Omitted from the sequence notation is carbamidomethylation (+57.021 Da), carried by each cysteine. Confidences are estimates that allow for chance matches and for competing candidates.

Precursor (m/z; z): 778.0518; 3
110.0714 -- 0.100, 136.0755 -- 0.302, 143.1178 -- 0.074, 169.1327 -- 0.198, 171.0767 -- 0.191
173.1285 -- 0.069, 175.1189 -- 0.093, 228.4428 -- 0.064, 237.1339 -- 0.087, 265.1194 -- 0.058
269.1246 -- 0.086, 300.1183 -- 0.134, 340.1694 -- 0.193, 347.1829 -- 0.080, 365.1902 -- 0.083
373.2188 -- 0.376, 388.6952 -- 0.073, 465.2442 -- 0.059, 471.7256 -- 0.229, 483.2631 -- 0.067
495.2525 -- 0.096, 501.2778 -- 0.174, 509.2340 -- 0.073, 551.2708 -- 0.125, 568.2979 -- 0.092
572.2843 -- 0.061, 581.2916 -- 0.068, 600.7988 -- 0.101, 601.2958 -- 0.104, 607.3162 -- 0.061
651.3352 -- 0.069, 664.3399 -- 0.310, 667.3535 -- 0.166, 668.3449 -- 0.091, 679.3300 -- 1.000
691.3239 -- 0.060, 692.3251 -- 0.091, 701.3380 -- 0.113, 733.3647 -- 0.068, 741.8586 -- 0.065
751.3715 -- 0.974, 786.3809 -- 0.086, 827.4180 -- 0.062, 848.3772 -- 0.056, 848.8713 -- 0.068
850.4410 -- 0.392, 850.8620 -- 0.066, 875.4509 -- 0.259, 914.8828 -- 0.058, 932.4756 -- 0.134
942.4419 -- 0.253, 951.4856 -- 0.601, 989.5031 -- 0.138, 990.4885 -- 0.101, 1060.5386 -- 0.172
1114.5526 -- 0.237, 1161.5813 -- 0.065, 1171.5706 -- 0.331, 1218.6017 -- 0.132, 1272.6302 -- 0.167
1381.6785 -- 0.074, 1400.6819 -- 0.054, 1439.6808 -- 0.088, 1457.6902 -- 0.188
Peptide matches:
1. HVQWQPVGGATGYTVSYQPTR (99%)
Precursor error: -2.6 ppm
Explained intensity: 76%
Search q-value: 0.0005
Source protein: Collagen type XII alpha 1 chain (Col12a1, A0A0G2KAJ7)
Protein positions: 1491-1511
Measured neutral mass: 2331.134 Da
Cleavage: one end was not made by the enzyme
Fragment ions: b5+ 679.3300, y6+ 751.3715, y8+ 951.4856, y7+ 850.4410, y3+ 373.2188, y10+ 1171.5706, y5+ 664.3399, immonium Y 136.0755, b7+ 875.4509, y9+ 1114.5526, b5++ 340.1694, y14+ 1457.6902, y4+ 501.2778, b10+ 1060.5386, y11+ 1272.6302, b9+ 989.5031, b8+ 932.4756, b12+ 1218.6017, b4+ 551.2708, b12-NH3++ 601.2958, b12-H2O++ 600.7988, immonium H 110.0714, b9++ 495.2525, y1+ 175.1189, y13-NH3++ 692.3251, y14-H2O+ 1439.6808, b2+ 237.1339, b3+ 365.1902, b3-H2O+ 347.1829, b13+ 1381.6785, b6++ 388.6952, a5+ 651.3352, b11++ 581.2916, y6-H2O+ 733.3647, y4-H2O+ 483.2631, b14++ 741.8586, b11+ 1161.5813, y16++ 827.4180, b11-H2O++ 572.2843, internal-YT 265.1194, y13+ 1400.6819

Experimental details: organism=Rattus norvegicus. The sample: material: decellularized polycaprolactone fiber reinforced biotube. The protease used was trypsin. Instrument: Orbitrap Fusion, HCD.